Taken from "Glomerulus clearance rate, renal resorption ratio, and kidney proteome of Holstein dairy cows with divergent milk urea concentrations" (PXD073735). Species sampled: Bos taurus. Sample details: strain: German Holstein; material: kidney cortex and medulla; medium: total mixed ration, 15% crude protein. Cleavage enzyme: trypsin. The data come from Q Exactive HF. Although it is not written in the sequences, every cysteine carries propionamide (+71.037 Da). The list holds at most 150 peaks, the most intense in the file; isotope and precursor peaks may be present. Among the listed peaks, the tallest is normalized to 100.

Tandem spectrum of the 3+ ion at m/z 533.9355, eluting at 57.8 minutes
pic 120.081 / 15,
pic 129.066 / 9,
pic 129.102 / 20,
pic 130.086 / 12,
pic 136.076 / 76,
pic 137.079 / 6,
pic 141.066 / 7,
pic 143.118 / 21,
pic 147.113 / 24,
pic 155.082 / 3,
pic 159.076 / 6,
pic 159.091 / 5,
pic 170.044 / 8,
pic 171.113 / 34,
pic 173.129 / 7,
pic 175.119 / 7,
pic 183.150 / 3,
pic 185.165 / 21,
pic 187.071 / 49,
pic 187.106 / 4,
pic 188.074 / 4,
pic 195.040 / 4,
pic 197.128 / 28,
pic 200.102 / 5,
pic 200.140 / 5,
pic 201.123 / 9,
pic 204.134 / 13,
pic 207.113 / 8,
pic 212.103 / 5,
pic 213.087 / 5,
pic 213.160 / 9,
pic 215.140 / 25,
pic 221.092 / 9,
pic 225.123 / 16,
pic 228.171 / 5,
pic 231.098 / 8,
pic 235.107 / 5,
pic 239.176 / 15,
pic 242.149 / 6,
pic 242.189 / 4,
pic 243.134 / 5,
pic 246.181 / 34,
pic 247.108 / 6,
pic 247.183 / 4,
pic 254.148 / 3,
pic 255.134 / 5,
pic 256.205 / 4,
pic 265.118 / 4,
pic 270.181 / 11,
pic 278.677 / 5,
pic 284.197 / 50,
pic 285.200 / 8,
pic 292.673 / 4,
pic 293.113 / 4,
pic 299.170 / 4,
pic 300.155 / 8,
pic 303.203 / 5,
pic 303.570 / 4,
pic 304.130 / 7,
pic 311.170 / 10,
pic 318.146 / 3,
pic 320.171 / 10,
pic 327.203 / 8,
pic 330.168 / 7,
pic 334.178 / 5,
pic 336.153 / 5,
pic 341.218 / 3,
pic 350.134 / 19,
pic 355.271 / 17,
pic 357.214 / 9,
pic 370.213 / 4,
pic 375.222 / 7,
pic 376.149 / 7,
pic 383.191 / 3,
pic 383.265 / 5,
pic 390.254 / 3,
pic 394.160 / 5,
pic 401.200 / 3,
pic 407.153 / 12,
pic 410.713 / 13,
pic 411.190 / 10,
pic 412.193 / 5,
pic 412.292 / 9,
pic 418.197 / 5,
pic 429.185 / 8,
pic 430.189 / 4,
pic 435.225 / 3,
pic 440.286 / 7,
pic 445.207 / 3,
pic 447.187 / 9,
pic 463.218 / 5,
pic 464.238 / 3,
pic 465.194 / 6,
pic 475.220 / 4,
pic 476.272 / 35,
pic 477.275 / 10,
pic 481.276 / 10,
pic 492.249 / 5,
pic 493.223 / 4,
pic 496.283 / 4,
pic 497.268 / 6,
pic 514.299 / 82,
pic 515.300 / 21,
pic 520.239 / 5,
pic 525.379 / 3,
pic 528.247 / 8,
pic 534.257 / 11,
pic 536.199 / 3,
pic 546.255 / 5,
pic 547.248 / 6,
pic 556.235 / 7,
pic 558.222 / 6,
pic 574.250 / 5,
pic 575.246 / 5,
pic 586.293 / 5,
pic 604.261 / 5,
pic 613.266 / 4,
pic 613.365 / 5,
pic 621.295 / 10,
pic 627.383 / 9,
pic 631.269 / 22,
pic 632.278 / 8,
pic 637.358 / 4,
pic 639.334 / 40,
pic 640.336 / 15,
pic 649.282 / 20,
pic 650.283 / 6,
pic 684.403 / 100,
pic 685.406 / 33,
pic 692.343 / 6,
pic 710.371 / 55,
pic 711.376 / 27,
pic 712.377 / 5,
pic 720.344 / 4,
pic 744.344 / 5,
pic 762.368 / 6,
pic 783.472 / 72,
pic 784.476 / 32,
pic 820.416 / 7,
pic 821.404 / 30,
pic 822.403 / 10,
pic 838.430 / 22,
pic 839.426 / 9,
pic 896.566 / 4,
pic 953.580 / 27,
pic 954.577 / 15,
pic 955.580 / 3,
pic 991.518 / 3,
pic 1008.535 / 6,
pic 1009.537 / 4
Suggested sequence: ELGEYGLQAYTEVK
Assignment confidence: high
Modified residues: none; Molecular formula: C72H110N16O25; Monoisotopic mass: 1598.7828 Da; Bonds covered: 11 of 13
Interpreted peaks: y1-H2O+ 129.10 | y1-NH3+ 130.09 | immonium Y 136.08 | immonium Y iso1 137.08 | y1+ 147.11 | a2+ 215.14 | b2-H2O+ 225.12 | y2-H2O+ 228.17 | b2+ 243.13 | y2+ 246.18 | y2+ iso1 247.18 | GLQ internal 299.17 | b3+ 300.16 | AYT-H2O internal 318.15 | y5++ 320.17 | TEV internal 330.17 | YGL internal 334.18 | AYT internal 336.15 | GEY internal 350.13 | y3-H2O+ 357.21 | y3+ 375.22 | YTE-H2O internal 376.15 | YTE internal 394.16 | GEYG internal 407.15 | y7-H2O++ 410.71 | b4-H2O+ 411.19 | b4-H2O+ iso1 412.19 | LGEY internal 463.22 | AYTE internal 465.19 | y4+ 476.27 | y4+ iso1 477.28 | b5-H2O+ 574.25 | b6-H2O+ 631.27 | b6-H2O+ iso1 632.28 | y5+ 639.33 | y5+ iso1 640.34 | b6+ 649.28 | b6+ iso1 650.28 | y6+ 710.37 | y6+ iso1 711.38 | y6+ iso2 712.38 | b7+ 762.37 | y7-H2O+ 820.42 | y7-NH3+ 821.40 | y7-NH3+ iso1 822.40 | y7+ 838.43 | y7+ iso1 839.43 | y9+ 1008.54 | y9+ iso1 1009.54
Further peaks fit a co-eluting peptide: IGIVGLPNVGK (2+, m/z 533.83): b2+ 171.11 | y2+ 204.13 | b3+ 284.20 | y3+ 303.20 | b4+ 383.27 | b5+ 440.29 | y5+ 514.30 | y6+ 627.38 | y7+ 684.40 | y8+ 783.47 | y10+ 953.58